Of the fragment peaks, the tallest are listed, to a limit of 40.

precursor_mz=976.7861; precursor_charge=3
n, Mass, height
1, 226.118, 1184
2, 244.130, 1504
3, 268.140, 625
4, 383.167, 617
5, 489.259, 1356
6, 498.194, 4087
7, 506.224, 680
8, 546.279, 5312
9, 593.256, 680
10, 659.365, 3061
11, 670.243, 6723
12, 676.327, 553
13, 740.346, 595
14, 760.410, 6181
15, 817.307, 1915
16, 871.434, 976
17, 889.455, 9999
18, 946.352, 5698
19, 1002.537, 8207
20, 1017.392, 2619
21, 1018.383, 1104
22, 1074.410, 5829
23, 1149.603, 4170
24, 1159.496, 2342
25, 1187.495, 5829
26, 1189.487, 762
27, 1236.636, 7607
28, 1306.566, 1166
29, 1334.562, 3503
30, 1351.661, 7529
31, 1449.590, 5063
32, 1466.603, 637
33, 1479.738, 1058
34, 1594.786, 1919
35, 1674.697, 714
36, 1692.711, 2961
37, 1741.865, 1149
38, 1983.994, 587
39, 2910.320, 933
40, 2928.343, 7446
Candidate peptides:
#1 (pyro)-QRDDGDFEAGLFDKDSFIETLGGWAR, probability 99%
Chemical formula: C130H186N34O44 | Precursor mass error: +0.1 ppm | Explained intensity: 94% | Protein: Biotin carboxylase (BJF96_g3229, A0AA44WMY0) | Position in protein: 1885-1910
Ions assigned: {"y4": 489.259, "y5": 546.279, "y6": 659.365, "y7": 760.410, "y8": 889.455, "y9": 1002.537, "y10": 1149.603, "y11": 1236.636, "y12": 1351.661, "y14": 1594.786, "y15": 1741.865, "y15^2+": 871.434, "b2": 268.140, "b3": 383.167, "b4": 498.194, "b6": 670.243, "b7": 817.307, "b8": 946.352, "b9": 1017.392, "b10": 1074.410, "b11": 1187.495, "b12": 1334.562, "b13": 1449.590, "b15": 1692.711, "b15-18": 1674.697, "a11": 1159.496, "a12": 1306.566, "precursor": 2928.343, "int DK": 244.130, "int FDKD": 506.224}

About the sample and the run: The origin of the sample is Verticillium dahliae JR2. The sample: strain: JR2; material: mycelium; medium: potato dextrose medium; time: 5 days growth; extract: GFP-Trap pull-down eluate. Proteolysis: trypsin. Measurements were performed with Q Exactive HF as the instrument. The peak lists were processed by MaxQuant, which moves fragments of known charge to their 1+ m/z.